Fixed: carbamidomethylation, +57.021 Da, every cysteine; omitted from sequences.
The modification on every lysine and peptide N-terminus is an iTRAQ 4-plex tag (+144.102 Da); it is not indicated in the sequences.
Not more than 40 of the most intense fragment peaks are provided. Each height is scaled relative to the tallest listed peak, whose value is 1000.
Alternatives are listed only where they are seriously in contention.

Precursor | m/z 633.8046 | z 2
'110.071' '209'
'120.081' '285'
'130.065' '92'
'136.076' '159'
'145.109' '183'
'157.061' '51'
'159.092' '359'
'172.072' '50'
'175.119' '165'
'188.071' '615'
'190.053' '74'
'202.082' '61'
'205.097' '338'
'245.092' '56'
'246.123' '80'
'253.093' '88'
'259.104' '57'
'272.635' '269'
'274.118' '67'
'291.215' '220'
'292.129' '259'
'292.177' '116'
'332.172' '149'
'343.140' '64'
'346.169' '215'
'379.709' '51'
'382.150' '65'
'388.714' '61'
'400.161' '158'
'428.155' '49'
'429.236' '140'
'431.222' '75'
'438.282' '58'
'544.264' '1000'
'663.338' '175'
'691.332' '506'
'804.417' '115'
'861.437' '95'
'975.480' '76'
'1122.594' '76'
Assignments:
| m/z | ion |
|---|---|
| 205.097 | y1 +W |
| 292.129 | y2 +S |
| 292.177 | b1 +F |
| 429.236 | b2 +H |
| 544.264 | b3 +D |
| 691.332 | b4 +F |
| 346.169 | b4^2+ |
| 804.417 | b5 +L |
| 861.437 | b6 +G |
| 431.222 | b6^2+ |
| 975.480 | b7 +N |
| 274.118 | y2-H2O |
| 663.338 | a4 |
| 172.072 | int GN |
| 202.082 | int NS |
| 253.093 | int HD |
| 259.104 | int GNS |
| 400.161 | int HDF |
| 110.071 | imm(H) |
| 120.081 | imm(F) |
| 159.092 | imm(W) |
| 145.109 | whole tag |
Possible sequences:
#1 FHDFLGNSW (99%)
Explained intensity: 66%
Bond coverage: 8 of 8
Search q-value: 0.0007
Taxon: Mus musculus
Cleavage: one end was not made by the enzyme
Order taken from the database: none

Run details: Sample organism: Mus musculus. Sample details: material: sperm; itraq mix: Cmtm4 knockout and wild type. Peptides were generated by digestion with trypsin. Tandem mass spectra were obtained on Q Exactive.